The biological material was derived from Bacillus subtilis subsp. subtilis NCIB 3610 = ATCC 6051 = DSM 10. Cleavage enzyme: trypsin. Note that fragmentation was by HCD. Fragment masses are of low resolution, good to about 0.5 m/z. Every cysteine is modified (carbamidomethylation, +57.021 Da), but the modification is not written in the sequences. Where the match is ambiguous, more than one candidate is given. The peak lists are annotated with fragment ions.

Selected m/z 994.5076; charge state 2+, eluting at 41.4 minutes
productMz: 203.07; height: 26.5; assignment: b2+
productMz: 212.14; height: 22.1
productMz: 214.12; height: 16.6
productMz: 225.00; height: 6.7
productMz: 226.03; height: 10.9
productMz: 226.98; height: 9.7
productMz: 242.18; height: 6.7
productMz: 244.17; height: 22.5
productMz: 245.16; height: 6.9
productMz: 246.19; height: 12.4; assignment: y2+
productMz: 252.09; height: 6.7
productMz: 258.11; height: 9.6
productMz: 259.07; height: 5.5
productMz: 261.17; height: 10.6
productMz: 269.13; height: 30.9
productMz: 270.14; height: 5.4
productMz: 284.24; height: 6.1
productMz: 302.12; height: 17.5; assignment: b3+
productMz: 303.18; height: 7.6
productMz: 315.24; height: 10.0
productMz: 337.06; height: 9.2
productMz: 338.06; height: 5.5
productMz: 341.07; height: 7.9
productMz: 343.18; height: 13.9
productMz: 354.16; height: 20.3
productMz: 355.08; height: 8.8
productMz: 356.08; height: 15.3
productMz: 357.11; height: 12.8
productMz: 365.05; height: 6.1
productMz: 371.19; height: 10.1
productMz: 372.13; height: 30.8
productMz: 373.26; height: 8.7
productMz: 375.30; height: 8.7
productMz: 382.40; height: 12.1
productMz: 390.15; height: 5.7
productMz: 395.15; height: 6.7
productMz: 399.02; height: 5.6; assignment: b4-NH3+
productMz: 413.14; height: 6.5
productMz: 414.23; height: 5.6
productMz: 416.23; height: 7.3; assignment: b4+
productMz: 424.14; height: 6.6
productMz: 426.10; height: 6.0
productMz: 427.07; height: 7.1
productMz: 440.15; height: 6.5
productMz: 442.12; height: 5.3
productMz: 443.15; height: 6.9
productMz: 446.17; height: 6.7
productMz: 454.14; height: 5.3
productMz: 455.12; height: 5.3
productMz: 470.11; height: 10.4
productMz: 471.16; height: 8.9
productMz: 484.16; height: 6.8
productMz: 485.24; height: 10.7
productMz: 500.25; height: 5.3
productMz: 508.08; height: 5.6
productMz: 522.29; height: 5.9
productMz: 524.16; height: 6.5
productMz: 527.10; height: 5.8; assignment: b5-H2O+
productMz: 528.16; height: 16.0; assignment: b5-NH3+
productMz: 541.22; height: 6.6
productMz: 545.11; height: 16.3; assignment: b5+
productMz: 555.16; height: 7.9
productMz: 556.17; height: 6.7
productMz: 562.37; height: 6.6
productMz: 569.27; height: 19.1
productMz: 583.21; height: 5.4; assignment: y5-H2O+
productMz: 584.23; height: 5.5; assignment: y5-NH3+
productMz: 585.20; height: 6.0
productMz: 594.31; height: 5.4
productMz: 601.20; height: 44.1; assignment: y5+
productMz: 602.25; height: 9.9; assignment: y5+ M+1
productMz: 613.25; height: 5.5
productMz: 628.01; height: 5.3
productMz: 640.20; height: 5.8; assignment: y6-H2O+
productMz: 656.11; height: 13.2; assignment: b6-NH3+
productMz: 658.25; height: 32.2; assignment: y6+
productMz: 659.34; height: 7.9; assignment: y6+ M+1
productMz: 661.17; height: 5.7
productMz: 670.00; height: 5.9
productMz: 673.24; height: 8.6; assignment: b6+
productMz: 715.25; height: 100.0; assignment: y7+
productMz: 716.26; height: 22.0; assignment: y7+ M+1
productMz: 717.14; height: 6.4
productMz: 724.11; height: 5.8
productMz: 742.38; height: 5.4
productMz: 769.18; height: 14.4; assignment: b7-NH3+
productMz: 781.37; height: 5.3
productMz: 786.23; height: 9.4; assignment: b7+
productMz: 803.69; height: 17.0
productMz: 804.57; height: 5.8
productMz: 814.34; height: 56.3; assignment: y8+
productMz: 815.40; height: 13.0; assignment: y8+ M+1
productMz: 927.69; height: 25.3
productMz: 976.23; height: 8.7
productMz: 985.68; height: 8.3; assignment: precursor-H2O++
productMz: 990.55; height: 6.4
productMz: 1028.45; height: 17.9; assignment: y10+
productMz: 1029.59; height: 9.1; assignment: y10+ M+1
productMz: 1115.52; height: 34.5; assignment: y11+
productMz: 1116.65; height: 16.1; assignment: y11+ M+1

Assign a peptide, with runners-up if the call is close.
AMVNEQLSSTIVGGPEEVK
Match confidence: 99%
Could also be: nothing close

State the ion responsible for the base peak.
The ion y7+ accounts for m/z 715.25: the last 7 residues (GGPEEVK), charge 1+.

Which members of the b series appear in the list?
b2, b3, b4, b5, b6 and b7.

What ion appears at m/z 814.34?
That peak, m/z 814.34, is y8+: the last 8 residues (VGGPEEVK), charge 1+.